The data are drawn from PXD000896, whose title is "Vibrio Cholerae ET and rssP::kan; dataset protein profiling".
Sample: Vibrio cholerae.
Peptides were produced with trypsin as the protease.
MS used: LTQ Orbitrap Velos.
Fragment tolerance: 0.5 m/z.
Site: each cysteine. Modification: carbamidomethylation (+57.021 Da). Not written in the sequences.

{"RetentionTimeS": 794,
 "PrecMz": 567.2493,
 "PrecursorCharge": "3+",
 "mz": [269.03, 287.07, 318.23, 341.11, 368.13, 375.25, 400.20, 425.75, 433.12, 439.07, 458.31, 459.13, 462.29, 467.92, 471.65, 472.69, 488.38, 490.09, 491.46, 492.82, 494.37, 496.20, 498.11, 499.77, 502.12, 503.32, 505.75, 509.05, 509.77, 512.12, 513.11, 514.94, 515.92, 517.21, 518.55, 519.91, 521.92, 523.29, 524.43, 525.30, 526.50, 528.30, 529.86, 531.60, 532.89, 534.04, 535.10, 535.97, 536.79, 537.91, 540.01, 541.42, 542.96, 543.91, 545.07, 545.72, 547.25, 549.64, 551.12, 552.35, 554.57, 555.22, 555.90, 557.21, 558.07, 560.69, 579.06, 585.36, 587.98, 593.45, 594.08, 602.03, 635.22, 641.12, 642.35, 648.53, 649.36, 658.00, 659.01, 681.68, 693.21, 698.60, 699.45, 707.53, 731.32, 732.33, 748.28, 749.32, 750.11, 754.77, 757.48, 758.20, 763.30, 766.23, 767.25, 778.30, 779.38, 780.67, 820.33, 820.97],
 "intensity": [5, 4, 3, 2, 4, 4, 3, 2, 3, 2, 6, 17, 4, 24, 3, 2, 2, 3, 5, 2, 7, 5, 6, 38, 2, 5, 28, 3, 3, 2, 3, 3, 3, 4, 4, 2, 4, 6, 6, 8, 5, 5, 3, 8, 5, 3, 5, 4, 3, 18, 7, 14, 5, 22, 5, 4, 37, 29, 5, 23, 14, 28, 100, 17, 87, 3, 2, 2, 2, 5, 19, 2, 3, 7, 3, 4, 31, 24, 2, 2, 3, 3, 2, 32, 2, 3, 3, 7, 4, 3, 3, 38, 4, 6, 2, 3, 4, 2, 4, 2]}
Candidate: ANTVQHDANNHCYR [very high]
Precursor mass error: -1.2 ppm
Matched intensity: 21%
Fragment matches: {"b3+": 287.07, "y7++": 467.92, "y12+++": 505.75, "y13+++": 543.91, "y9++": 594.08, "y4+": 635.22, "y10++": 658.00, "y11++": 707.53, "y12++": 758.20}